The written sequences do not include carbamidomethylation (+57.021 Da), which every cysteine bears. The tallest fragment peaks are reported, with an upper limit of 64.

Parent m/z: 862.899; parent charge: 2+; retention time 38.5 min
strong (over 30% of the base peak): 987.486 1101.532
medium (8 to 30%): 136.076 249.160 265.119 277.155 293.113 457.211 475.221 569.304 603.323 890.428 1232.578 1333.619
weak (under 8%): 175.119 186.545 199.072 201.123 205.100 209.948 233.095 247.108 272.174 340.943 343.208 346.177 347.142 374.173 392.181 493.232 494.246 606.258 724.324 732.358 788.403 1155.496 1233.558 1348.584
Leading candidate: EYVTMNPGTEGGGGVTR
Posterior probability: 0.99
Elemental formula: C71H113N21O27S
Calculated monoisotopic mass: 1723.7835 Da
Intensity explained: 75%
Protein: Acyl-[acyl-carrier-protein]--UDP-N-acetylglucosamine O-acyltransferase (lpxA, A1B8X9)
Residues: 92-108
Neutral mass: 1723.783 Da
Peak assignments: 175.119 -> y1, 603.323 -> y7, 732.358 -> y8, 890.428 -> y10, 987.486 -> y11, 494.246 -> y11++, 1101.532 -> y12, 1232.578 -> y13, 1333.619 -> y14, 293.113 -> b2, 392.181 -> b3, 493.232 -> b4, 374.173 -> b3-H2O, 475.221 -> b4-H2O, 606.258 -> b5-H2O, 265.119 -> a2, 201.123 -> VT internal, 205.100 -> TM-CO internal, 233.095 -> TM internal, 136.076 -> Y immonium

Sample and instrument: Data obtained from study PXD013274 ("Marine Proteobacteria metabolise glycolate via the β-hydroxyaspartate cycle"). Derived from Paracoccus denitrificans PD1222. Recorded for this sample: strain: PD1222; material: cells; time: mid-exponential phase; extract: SDS lysate, tryptic peptides (SP3). Enzyme: trypsin. Analysis was carried out on Q Exactive.